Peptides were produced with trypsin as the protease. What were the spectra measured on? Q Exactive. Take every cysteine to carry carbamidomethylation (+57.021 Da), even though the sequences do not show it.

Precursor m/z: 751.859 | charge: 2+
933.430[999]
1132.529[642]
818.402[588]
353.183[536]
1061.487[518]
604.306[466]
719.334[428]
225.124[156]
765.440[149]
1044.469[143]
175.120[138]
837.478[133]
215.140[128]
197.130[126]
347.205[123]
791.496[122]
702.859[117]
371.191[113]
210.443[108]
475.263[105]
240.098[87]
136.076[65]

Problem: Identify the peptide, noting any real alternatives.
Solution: ELQAQDVDEGATAR [confident, 99%]

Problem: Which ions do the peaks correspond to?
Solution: y1 (175.120), a2 (215.140), b2-H2O (225.124), y3 (347.205), b3-H2O (353.183), b3 (371.191), y5 (475.263), y6 (604.306), y7 (719.334), y8 (818.402), y9 (933.430), y10-NH3 (1044.469), y10 (1061.487), y11 (1132.529)

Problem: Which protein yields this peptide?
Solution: Obscurin (Obscn, A2AAJ9), residues 4929 to 4942.

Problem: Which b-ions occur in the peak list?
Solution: b3.

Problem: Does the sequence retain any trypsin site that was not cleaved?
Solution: Missed cleavages: none.